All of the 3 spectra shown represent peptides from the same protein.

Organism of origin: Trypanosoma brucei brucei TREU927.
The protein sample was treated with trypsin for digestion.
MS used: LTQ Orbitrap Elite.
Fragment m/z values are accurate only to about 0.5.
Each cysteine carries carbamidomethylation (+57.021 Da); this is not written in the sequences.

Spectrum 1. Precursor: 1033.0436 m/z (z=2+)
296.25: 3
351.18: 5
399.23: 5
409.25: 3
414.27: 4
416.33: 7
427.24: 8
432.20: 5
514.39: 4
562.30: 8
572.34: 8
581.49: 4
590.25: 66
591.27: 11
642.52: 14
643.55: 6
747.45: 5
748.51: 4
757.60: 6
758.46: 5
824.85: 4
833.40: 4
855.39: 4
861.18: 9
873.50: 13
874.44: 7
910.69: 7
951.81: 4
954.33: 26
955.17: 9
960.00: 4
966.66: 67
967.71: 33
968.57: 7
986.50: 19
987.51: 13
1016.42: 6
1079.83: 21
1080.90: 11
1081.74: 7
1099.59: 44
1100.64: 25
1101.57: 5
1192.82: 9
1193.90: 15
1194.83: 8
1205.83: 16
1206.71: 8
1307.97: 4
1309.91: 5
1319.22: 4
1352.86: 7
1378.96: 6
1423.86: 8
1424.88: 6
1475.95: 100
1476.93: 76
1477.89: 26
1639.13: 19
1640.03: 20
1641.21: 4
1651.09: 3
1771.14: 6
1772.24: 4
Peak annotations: 416.33 [y4], 642.52 [y6 +PE], 966.66 [y9 +PLN], 1079.83 [y10 +L], 1192.82 [y11 +I], 1307.97 [y12 +D], 1378.96 [y13 +A], 1475.95 [y14 +P], 1639.13 [y15 +Y], 954.33 [y17++ +HM], 296.25 [b3 +TGH], 427.24 [b4 +M], 590.25 [b5 +Y], 758.46 [b7 +PA], 873.50 [b8 +D], 986.50 [b9 +I], 1099.59 [b10 +L], 1423.86 [b13 +PLN], 861.18 [b16++ +PEA], 409.25 [b4-H2O], 572.34 [b5-H2O], 855.39 [b8-H2O], 399.23 [a4], 562.30 [a5], 591.27 [b5 isotope], 643.55 [y6 isotope], 874.44 [b8 isotope], 967.71 [y9 isotope], 987.51 [b9 isotope], 1080.90 [y10 isotope], 1100.64 [b10 isotope], 1424.88 [b13 isotope], 1476.93 [y14 isotope], 1640.03 [y15 isotope]
Peptide call: TGHMYPADILPLNPEAVVK
Confidence: high
Also possible: -

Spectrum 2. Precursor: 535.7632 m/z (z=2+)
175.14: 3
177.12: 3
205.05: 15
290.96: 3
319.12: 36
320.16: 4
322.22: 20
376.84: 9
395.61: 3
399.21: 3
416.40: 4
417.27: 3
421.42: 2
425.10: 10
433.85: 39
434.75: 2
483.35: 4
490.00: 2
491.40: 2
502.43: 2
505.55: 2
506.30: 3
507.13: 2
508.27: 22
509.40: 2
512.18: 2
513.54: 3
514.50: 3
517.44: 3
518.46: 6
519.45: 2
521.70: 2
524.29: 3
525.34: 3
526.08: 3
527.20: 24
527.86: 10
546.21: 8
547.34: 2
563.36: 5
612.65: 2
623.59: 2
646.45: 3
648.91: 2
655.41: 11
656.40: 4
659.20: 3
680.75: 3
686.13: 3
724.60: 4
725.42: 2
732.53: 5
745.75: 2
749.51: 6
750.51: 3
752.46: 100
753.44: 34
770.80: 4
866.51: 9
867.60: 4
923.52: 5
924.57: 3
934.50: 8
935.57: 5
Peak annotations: 175.14 [y1 +R], 322.22 [y2 +F], 508.27 [y3 +W], 655.41 [y4 +F], 752.46 [y5 +P], 376.84 [y5++], 866.51 [y6 +N], 433.85 [y6++], 923.52 [y7 +G], 205.05 [b2 +FG], 319.12 [b3 +N], 416.40 [b4 +P], 563.36 [b5 +F], 749.51 [b6 +W], 491.40 [y3-NH3], 399.21 [b4-NH3], 546.21 [b5-NH3], 177.12 [a2], 509.40 [y3 isotope], 547.34 [b5-NH3 isotope], 656.40 [y4 isotope], 750.51 [b6 isotope], 753.44 [y5 isotope], 867.60 [y6 isotope], 924.57 [y7 isotope]
Peptide call: FGNPFWFR
Confidence: high
Also possible: -

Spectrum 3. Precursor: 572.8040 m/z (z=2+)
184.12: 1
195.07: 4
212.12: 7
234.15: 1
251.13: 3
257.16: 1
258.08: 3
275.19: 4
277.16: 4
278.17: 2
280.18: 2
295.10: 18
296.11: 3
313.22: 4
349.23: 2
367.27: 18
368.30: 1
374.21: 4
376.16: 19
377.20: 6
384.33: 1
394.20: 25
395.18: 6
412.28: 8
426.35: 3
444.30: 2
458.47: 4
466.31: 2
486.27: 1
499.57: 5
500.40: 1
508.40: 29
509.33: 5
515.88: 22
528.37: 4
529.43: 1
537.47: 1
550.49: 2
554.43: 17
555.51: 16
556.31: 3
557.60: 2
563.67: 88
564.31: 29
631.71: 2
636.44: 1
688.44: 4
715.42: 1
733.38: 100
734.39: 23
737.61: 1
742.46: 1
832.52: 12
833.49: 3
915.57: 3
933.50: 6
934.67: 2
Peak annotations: 466.31 [y4], 733.38 [y7 +PGL], 367.27 [y7++], 832.52 [y8 +V], 933.50 [y9 +T], 515.88 [y10++ +P], 212.12 [b2 +NP], 313.22 [b3 +T], 412.28 [b4 +V], 509.33 [b5 +P], 915.57 [y9-H2O], 195.07 [b2-NH3], 295.10 [b3-H2O], 394.20 [b4-H2O], 563.67 [parent-H2O++], 734.39 [y7 isotope], 833.49 [y8 isotope], 934.67 [y9 isotope]
Peptide call: NPTVPGLMSTK
Confidence: high
Also possible: -

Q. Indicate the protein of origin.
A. Mitochondrial ribosomal protein S18 (Tb10.6k15.3900, Q38AS2).

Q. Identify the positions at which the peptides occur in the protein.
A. TGHMYPADILPLNPEAVVK (139-157), FGNPFWFR (174-181), NPTVPGLMSTK (280-290).

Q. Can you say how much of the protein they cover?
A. Residues covered: 38; residues in the protein: 320; coverage: 12%.